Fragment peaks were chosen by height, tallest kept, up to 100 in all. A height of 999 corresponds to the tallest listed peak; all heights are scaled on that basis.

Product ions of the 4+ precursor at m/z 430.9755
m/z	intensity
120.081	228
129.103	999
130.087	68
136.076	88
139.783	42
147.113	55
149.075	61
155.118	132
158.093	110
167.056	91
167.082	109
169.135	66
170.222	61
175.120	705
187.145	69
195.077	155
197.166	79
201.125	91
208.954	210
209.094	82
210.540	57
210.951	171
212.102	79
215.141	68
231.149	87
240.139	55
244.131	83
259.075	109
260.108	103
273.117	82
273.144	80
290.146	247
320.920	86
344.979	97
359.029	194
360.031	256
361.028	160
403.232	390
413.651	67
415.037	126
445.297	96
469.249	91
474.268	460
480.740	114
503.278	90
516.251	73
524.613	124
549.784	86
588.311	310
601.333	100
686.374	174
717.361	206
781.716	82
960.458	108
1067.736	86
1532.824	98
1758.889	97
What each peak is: y_1-NH3 158.093; y_1 175.120; b_2 260.108; y_2-NH3 273.117; y_2 290.146; y_3 403.232; y_4 474.268; y_8^2 480.740; b_13^3 516.251; y_5 588.311; y_10^2 601.333; y_6 717.361
Sequence: MQM(+15.99)LKLDKENAIDR (0.40); or MQM(+15.99)LKLDKENALDR (0.40); or M(+15.99)QMLKLDKENAIDR (0.20)
Observed mass: 1719.873 Da

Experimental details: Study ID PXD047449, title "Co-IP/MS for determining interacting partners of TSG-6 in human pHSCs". organism=Homo sapiens. Conditions of this sample: material: primary hepatic stellate cells; treatment: vehicle (PBS); time: 2 h; extract: anti-His tag co-immunoprecipitation. The peptides come from proteins digested with trypsin. Acquisition: HCD on Orbitrap Fusion.